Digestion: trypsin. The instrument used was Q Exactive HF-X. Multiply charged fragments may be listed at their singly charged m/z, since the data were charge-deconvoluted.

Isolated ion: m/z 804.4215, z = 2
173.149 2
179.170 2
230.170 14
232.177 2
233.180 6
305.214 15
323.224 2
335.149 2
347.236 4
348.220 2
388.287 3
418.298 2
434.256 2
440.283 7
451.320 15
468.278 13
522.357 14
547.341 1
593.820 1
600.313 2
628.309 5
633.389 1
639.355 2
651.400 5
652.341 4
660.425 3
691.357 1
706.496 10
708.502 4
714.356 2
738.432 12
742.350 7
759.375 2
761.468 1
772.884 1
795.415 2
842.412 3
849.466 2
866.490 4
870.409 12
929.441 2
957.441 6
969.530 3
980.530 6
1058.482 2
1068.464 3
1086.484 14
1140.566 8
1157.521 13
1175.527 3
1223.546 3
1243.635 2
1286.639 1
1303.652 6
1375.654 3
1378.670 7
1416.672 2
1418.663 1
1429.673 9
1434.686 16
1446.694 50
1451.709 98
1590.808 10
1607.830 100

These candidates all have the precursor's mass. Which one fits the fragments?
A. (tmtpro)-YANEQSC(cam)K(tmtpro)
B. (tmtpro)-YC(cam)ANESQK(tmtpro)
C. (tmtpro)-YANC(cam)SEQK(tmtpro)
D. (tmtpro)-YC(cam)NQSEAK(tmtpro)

Answer: D
In terms of matched b and y ions, the counts are 4 for A, 6 for B, 4 for C and 14 for D.

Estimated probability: 0.99
Annotated peaks: y1 at 451.320; y2 at 522.357; y3 at 651.400; y4 at 738.432; y5 at 866.490; y6 at 980.530; y7 at 1140.566; b1 at 468.278; b2 at 628.309; b3 at 742.350; b4 at 870.409; b5 at 957.441; b6 at 1086.484; b7 at 1157.521; y3-H2O at 633.389; y5-NH3 at 849.466; b6-H2O at 1068.464; a1 at 440.283; a2 at 600.313; a3 at 714.356; a4 at 842.412; a5 at 929.441; a6 at 1058.482; precursor-H2O(2+) at 795.415; precursor at 1607.830; cleaved tag at 305.214